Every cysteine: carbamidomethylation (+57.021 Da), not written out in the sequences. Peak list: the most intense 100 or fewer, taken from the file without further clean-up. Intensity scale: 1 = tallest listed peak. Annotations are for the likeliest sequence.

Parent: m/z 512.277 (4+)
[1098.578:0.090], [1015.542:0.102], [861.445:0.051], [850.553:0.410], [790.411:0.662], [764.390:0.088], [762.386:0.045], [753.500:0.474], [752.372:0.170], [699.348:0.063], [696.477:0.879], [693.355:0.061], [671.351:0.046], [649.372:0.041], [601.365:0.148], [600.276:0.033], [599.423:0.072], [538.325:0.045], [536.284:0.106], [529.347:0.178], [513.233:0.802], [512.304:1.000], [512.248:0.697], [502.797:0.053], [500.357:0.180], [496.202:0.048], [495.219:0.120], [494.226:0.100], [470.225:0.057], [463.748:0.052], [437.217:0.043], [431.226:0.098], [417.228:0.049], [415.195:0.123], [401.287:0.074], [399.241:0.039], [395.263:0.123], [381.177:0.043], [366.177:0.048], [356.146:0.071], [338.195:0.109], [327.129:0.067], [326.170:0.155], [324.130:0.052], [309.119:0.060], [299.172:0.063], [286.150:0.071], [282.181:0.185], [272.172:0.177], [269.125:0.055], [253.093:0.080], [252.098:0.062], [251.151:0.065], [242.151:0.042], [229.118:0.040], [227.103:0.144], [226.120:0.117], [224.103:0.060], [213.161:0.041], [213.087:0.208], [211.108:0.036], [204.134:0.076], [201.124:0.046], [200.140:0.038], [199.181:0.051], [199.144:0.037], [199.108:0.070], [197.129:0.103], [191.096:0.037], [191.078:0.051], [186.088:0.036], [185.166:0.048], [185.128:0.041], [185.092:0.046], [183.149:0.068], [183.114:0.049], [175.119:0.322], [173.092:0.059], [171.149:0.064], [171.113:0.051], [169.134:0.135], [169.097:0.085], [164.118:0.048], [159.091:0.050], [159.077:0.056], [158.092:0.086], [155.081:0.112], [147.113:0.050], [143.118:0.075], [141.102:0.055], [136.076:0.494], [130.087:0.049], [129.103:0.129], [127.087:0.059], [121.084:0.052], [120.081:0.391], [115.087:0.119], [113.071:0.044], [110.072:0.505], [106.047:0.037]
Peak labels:
  175.12 y1
  401.29 y3
  529.35 y5
  229.12 b2
  366.18 b3
  536.28 b5
  1015.54 b10
  158.09 y1-NH3
  211.11 b2-H2O
  463.75 b9-H2O²⁺
  1098.58 b11-H2O
  201.12 a2
  110.07 imm. H
Sequence: IDHVAHLSAATACGLGALLR
Posterior probability: 90%
Monoisotopic mass: 2045.0840 Da
Matched intensity: 13%
Bonds covered: 7 of 19
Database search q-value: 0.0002
Source protein: 2-methylcitrate dehydratase (prpD, A0ABY3YSM0)
Protein's organism: Streptomyces rimosus
Residues the ladder does not order: I1-D2, V4-A5, H6-A10, T11-L15, G16-A17

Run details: Sample species: Streptomyces rimosus subsp. rimosus. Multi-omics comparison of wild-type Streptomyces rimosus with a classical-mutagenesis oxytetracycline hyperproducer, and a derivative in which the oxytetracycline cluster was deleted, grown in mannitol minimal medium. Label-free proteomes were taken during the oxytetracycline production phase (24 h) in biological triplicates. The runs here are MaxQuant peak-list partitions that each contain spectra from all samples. Sample details: material: cells. Protease: trypsin. The measurements were made on Q Exactive HF. Note that fragments of known charge are reported as if singly charged.